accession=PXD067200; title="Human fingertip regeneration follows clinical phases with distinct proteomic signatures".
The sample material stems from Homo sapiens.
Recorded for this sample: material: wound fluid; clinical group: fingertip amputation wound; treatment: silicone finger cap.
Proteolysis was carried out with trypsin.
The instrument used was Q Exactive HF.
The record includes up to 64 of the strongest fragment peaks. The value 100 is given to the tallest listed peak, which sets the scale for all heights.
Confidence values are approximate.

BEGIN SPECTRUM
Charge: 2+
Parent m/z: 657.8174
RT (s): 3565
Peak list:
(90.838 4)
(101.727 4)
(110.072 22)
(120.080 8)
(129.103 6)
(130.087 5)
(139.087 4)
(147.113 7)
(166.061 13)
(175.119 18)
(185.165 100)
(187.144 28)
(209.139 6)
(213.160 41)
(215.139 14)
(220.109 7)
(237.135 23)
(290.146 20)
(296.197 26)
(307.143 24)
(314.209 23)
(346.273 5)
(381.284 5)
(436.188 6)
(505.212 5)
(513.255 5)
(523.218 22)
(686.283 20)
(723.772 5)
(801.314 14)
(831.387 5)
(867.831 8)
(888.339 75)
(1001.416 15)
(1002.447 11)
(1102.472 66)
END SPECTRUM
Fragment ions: a2 = 185.165; y7 = 888.339; y9 = 1102.472; b2 = 213.160; int. IT-CO = 187.144; b3-H2O = 296.197; y2 = 307.143; b3 = 314.209; y4 = 523.218; y5 = 686.283; y8 = 1001.416; int. IT = 215.139; y6 = 801.314; y1 = 147.113; y1-H2O = 129.103; y3 = 436.188; y1-NH3 = 130.087; y4-H2O = 505.212
Hits: {"VITISDYSEC[+57.0215]K": "high"}
Modified residues: carbamidomethylation on C10 | Formula: C56H91N13O21S | Theoretical neutral mass: 1313.6173 Da | Error: +2.2 ppm | Explained intensity: 74% | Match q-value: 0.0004 | From protein: Myeloid cell nuclear differentiation antigen (MNDA, P41218) | Position in protein: 265-275 | Order taken from the database: V1-I2